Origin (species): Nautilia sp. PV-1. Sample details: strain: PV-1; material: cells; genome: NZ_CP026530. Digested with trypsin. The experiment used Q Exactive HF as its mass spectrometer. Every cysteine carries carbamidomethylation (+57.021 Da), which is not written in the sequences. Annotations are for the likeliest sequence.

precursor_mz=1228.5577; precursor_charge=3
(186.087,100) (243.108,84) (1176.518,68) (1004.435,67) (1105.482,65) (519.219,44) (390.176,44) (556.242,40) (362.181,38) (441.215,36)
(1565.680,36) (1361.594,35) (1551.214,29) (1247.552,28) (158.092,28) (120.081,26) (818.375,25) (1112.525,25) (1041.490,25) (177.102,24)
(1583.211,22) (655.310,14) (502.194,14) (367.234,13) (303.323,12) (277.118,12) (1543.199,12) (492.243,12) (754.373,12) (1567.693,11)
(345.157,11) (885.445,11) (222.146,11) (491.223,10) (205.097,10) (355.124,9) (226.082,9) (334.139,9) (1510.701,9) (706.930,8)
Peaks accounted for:
186.087 b2
243.108 b3
1176.518 y10
1004.435 y8
1105.482 y9
519.219 b5
390.176 b4
556.242 y4
362.181 a4
441.215 y3
1565.680 y14
1361.594 y12
1551.214 y29-CH4SO++
1247.552 y11
158.092 a2
120.081 immonium F
818.375 y6
1112.525 y10-CH4SO
1041.490 y9-CH4SO
177.102 internal GF-CO
1583.211 y29++
655.310 y5
502.194 b5-NH3
367.234 internal PGIV
277.118 internal FE
492.243 y4-CH4SO
754.373 y6-CH4SO
885.445 b9
491.223 a5
205.097 internal GF
226.082 b3-NH3
334.139 internal GFE
Peptide candidates:
- NAGFEPGIVAM[+15.9949]KVEEADENTGFNAATGEYVDM[+15.9949]FK (90%)
Chemical formula: C160H239N39O57S2 | Calculated monoisotopic mass: 3682.6443 Da | Error: +1.9 ppm | Matched intensity: 92% | Bonds covered: 15 of 33 | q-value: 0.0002 | Source protein: Chaperonin GroEL (groEL, B9L698) | Residues: 457-490 | Precursor neutral mass: 3682.651 Da